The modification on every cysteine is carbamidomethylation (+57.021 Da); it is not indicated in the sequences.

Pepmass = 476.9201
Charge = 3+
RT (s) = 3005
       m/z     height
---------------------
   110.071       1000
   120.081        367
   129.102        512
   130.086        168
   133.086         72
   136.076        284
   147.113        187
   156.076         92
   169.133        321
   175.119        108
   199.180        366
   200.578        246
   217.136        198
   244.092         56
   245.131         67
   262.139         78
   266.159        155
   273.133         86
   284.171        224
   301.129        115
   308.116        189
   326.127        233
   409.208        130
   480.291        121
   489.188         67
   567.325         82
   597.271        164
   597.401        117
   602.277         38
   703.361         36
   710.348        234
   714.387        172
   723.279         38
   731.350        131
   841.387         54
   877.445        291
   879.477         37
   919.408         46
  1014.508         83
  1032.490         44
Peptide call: IIGMHYFSPVHK 99%
PTMs: none; Elemental formula: C68H101N17O15S; Calculated mass: 1427.7384 Da; Mass error: +0.1 ppm; Explained intensity: 64%; Bond coverage: 7 of 11; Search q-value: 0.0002; Organism: Apis mellifera; Stretches of unproven order: I1-M4, P9-V10
Fragment assignments:
ion	m/z
imm. H	110.071
imm. F	120.081
y1-18	129.102
y1-17	130.086
imm. Y	136.076
y1	147.113
a2	199.180
y2-18	266.159
internal HY-28	273.133
y2	284.171
internal HY	301.129
internal GMH	326.127
y4	480.291
internal GMHY	489.188
y5	567.325
y6	714.387
y7	877.445
y8	1014.508
Likely also present: LMIGMFDK [z=2] - b2 245.131, y2 262.139, y3 409.208, y5 597.271, y6 710.348, y7 841.387

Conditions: The sample was obtained from Apis mellifera. Nurse bee antennae homogenized in liquid nitrogen, urea/thiourea/CHAPS lysis, trypsin digestion, high pH reversed-phase fractionation into 7 fractions; nano-LC-MS/MS on Q Exactive HF with EASY-nLC 1200; label-free quantification in PEAKS. Proteins were proteolysed with trypsin.